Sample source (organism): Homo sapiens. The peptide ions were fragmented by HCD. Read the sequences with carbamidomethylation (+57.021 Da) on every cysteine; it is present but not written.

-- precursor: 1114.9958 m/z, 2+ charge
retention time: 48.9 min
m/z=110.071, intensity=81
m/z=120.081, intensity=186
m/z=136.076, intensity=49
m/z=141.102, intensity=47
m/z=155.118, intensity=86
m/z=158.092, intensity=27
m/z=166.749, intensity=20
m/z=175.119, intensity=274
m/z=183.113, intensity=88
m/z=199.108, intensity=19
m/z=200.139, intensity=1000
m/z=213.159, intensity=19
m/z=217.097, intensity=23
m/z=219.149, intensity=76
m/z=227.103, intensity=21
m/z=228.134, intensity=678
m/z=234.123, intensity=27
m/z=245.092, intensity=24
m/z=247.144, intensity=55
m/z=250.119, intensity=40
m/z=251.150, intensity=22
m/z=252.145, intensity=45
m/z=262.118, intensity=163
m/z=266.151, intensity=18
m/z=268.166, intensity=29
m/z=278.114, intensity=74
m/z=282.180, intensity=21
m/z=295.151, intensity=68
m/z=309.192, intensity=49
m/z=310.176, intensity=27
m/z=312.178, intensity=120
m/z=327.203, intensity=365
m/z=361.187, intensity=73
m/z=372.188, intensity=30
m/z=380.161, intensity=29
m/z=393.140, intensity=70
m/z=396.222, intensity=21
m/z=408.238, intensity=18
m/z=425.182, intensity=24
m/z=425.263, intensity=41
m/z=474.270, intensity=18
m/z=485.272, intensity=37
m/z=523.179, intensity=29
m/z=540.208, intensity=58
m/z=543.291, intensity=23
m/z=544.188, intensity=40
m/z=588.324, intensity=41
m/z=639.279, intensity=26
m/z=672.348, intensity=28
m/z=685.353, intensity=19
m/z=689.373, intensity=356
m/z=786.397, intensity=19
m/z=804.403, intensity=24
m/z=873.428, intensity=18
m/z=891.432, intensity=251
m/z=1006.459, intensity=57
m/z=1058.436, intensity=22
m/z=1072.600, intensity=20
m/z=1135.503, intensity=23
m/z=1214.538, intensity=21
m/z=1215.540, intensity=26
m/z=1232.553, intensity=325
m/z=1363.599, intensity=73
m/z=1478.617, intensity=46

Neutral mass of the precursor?
By the relation M = (m/z − 1.00728) × 2, M is 2227.977 Da.

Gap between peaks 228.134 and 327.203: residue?
Between the peaks lies a gap of 99.069, matching valine (V), for which the residue mass is 99.068.

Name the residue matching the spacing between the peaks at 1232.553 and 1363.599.
The step is 131.046; methionine (M) has residue mass 131.040 and matches it.

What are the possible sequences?
1. NIVFNYDMPEDSDTYLHR	0.99

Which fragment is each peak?
110.071  Imm-H
120.081  Imm-F
136.076  Imm-Y
158.092  y1-NH3
175.119  y1
199.108  PE-CO internal
200.139  a2
213.159  IV internal
219.149  VF-CO internal
227.103  PE internal
228.134  b2
234.123  FN-CO internal
247.144  VF internal
250.119  NY-CO internal
251.150  LH internal
262.118  FN internal
278.114  NY internal
295.151  y2-NH3
309.192  b3-H2O
310.176  b3-NH3
312.178  y2
327.203  b3
361.187  VFN internal
393.140  NYD internal
408.238  y3-NH3
425.182  FNY internal
425.263  y3
474.270  b4
540.208  FNYD internal
544.188  PEDSD internal
672.348  y5-NH3
689.373  y5
786.397  y6-H2O
804.403  y6
873.428  y7-H2O
891.432  y7
1006.459  y8
1135.503  y9
1214.538  y10-H2O
1215.540  y10-H2O 13C
1232.553  y10
1363.599  y11
1478.617  y12

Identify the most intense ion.
m/z 200.139 is identified as a2, representing the first 2 residues (NI), charge 1+, minus CO.